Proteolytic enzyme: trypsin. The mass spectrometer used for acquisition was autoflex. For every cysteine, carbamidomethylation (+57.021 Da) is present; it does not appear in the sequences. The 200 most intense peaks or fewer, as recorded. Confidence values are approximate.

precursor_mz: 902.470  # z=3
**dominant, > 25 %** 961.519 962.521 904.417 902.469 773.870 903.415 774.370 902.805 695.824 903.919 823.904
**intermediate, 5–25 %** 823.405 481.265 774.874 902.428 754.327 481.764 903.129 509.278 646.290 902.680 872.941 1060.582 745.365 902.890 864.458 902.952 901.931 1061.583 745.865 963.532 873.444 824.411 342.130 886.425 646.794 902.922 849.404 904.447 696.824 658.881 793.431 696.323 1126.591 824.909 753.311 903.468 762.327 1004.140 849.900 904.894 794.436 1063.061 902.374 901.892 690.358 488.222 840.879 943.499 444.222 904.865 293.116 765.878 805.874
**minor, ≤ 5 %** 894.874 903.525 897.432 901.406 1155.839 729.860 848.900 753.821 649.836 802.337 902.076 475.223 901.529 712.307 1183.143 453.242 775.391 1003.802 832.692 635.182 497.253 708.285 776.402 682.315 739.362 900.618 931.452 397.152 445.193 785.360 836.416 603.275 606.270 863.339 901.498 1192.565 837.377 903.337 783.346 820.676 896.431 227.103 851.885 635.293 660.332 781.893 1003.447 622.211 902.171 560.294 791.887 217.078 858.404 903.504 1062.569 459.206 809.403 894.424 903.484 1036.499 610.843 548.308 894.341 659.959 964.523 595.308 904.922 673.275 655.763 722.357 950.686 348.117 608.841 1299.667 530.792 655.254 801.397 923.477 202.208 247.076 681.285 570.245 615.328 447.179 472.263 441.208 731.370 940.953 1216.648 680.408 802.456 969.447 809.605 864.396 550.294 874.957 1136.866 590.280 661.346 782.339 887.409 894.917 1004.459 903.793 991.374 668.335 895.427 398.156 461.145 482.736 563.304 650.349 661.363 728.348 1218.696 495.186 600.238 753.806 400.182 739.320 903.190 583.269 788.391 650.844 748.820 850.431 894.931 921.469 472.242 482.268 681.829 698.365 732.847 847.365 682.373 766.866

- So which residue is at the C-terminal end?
  K, lysine.

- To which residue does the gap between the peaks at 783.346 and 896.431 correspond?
  It works out to 113.085, which fits leucine or isoleucine (L/I) (residue mass 113.084).

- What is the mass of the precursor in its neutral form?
  Result 2704.388 Da; calc: (m/z − 1.00728) × 3.

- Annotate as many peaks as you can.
  internal PE 227.103 | b3 342.130 | internal QVPQ 453.242 | y9++ 481.265 | y9++ isotope 481.764 | y9++ 2nd isotope 482.268 | y4 509.278 | y10++ 530.792 | internal PAGQVP 550.294 | b5 583.269 | y12++ 608.841 | b11++ 646.290 | b11++ isotope 646.794 | b12++ 695.824 | b12++ isotope 696.323 | b12++ 2nd isotope 696.824 | b6 712.307 | b13++ 745.365 | b13++ isotope 745.865 | b14++ 773.870 | b14++ isotope 774.370 | b14++ 2nd isotope 774.874 | b7 783.346 | y7 793.431 | y7 isotope 794.436 | b15++ 823.405 | b15++ isotope 823.904 | b15++ 2nd isotope 824.411 | b15++ 3rd isotope 824.909 | y8 864.458 | b16++ 872.941 | b16++ isotope 873.444 | b8 896.431 | precursor+++ 902.469 | precursor+++ isotope 902.805 | b17++ 921.469 | y9 961.519 | y9 isotope 962.521 | y9 2nd isotope 963.532 | y10 1060.582 | y10 isotope 1061.583

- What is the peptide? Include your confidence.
  DPEIQEALHEEVVGVVPAGQVPQHK (99%)

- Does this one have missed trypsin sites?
  Zero.

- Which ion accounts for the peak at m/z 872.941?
  Peak m/z 872.941 -> b16++: the first 16 residues (DPEIQEALHEEVVGVV), charge 2+.